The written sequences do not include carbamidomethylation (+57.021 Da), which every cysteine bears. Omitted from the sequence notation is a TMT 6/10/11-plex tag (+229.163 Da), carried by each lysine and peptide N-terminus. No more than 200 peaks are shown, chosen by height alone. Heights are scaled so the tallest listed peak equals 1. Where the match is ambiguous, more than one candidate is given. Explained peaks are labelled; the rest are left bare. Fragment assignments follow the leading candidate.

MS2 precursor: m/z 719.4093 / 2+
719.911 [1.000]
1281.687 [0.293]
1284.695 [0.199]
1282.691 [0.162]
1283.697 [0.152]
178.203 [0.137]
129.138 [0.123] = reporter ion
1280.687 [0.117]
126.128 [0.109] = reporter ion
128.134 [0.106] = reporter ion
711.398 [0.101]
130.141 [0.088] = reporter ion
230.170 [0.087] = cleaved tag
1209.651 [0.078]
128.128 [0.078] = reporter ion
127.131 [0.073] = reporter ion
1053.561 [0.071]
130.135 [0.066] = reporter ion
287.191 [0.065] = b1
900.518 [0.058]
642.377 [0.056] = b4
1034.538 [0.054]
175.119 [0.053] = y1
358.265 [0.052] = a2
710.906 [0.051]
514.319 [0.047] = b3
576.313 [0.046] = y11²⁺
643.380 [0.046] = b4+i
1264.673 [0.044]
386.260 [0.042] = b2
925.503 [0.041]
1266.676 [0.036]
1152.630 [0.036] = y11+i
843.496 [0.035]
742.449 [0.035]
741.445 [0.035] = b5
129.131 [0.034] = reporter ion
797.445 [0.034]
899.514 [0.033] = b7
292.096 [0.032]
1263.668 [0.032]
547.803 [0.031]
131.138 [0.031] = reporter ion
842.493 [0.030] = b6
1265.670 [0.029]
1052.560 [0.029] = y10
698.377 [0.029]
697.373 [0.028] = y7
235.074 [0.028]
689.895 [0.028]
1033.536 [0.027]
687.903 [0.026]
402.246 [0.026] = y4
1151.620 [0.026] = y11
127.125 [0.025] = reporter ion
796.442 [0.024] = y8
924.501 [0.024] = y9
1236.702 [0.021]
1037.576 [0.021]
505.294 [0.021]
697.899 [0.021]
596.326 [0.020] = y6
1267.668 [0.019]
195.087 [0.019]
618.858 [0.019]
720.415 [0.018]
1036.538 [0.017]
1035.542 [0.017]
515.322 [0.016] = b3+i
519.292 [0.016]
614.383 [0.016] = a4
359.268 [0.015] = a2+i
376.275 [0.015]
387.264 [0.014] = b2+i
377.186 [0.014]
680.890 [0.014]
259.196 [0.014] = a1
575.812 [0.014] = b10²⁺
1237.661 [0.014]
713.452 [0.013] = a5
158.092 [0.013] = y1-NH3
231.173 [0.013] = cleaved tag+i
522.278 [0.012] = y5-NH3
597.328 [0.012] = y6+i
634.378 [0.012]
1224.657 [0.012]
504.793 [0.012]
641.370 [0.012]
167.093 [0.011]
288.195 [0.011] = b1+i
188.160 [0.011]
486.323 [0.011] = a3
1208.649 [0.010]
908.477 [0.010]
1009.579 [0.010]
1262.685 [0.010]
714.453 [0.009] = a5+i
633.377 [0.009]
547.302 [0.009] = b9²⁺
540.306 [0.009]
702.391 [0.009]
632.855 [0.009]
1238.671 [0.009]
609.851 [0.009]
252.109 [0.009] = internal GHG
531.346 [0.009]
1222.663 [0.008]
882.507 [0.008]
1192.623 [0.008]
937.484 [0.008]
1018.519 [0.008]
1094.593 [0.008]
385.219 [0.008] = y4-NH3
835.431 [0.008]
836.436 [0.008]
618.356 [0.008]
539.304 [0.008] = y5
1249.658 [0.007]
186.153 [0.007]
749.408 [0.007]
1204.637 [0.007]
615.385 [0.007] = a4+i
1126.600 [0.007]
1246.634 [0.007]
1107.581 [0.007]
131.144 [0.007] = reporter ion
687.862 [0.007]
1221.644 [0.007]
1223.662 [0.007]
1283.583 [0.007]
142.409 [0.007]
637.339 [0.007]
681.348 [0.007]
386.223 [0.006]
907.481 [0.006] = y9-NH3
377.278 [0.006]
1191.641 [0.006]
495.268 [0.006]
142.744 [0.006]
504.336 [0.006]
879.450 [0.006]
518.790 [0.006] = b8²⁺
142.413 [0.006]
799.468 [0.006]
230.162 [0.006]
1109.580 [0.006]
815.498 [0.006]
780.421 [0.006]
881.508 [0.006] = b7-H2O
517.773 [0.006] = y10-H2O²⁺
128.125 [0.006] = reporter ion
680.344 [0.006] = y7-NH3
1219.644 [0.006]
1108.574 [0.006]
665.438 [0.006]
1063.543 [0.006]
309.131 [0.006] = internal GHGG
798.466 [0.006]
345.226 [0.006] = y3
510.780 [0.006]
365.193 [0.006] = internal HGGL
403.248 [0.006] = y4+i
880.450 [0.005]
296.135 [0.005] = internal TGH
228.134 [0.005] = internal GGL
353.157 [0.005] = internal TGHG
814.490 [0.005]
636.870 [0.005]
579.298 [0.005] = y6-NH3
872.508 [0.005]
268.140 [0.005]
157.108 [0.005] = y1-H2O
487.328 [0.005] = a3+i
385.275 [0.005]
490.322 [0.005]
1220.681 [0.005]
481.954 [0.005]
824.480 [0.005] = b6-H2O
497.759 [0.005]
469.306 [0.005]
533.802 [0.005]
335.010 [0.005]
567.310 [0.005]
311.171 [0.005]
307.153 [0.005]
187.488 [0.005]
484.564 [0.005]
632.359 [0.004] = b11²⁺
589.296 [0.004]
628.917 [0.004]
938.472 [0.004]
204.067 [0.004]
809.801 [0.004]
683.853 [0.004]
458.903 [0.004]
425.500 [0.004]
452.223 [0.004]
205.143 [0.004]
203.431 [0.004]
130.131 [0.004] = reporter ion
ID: GVQQVTGHGGLR - 99%
Modified residues: only the fixed ones | Precursor mass error: -0.7 ppm | Explained intensity: 33% | Bonds covered: 11 of 11 | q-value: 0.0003 | From protein: NADH dehydrogenase [ubiquinone] 1 alpha subcomplex subunit 12 (Ndufa12, Q7TMF3) | Taxon: Mus musculus | Residues the ladder does not order: none

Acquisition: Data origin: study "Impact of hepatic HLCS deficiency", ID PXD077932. Sample source (organism): Mus musculus. The sample: run type: fraction series; material: liver; genotype: Hlcs floxed; time: 24 h fasted; tmt mix: eGFP-injected control and iCre-injected Hlcs liver knockout; fraction: 16. The proteins had been digested by trypsin. Instrument used: Orbitrap Fusion Lumos. Fragmentation used: HCD.